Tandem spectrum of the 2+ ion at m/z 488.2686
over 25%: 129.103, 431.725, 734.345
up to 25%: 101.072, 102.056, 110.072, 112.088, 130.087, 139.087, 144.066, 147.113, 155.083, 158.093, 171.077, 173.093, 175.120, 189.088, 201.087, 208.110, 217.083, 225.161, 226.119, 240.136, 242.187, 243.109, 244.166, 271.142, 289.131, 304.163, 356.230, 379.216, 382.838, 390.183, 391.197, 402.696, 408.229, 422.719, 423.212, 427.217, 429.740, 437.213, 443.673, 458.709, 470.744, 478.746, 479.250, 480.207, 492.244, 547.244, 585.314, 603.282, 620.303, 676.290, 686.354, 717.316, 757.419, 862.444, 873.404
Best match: LKNQTSER
Posterior probability: 0.99
Mods: none; Chemical formula: C39H70N14O15; Theoretical neutral mass: 974.5145 Da; Precursor mass error: +8.3 ppm; Matched intensity: 49%; Protein's organism: Homo sapiens; Observed mass: 974.523 Da; Residues whose order the peaks leave open: none
Fragment matches: y1 +R 175.120; y2 +E 304.163; y3 +S 391.197; y4 +T 492.244; y5 +Q 620.303; y6 +N 734.345; y7 +K 862.444; y7^2 431.725; b2 +LK 242.187; b3 +N 356.230; y1-NH3 158.093; y5-NH3 603.282; y6-NH3 717.316; y7-H2O^2 422.719; y7-NH3^2 423.212; b2-NH3 225.161; internal TS-H2O 171.077; internal TS 189.088; internal SE 217.083; internal NQ 243.109; imm. Q 101.072; imm. E 102.056; imm. R-NH3 112.088

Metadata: Taxon: Homo sapiens. Experimental condition: material: cell line; strain: TYKNU. The protease here was trypsin. Fragmentation: HCD.